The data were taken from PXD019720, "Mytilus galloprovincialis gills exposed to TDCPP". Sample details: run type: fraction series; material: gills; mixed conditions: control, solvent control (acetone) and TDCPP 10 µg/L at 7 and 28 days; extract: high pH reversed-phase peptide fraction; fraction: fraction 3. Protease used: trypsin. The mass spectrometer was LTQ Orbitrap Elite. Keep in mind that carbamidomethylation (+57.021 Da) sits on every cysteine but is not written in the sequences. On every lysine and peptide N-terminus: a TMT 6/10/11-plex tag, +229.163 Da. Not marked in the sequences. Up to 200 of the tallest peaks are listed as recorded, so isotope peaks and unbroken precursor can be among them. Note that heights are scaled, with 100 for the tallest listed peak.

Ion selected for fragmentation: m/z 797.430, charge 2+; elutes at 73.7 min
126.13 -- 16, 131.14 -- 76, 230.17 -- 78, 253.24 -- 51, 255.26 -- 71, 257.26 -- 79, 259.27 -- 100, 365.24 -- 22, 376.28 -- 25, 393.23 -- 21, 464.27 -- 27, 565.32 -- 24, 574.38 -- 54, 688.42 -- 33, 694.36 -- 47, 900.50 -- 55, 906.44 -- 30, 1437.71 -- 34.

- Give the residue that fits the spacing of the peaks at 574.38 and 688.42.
  With a residue mass of 114.04, asparagine (N) matches the gap of 114.04.

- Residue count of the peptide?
  Residue count: 10.

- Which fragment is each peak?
  tag reporter	126.13
tag reporter	131.14
tag ion	230.17
a1	365.24
y1	376.28
b1	393.23
b2	464.27
b3	565.32
y3	574.38
y4	688.42
b4	694.36
y6	900.50
b6	906.44

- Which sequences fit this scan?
  YATEPDNPTK, 99%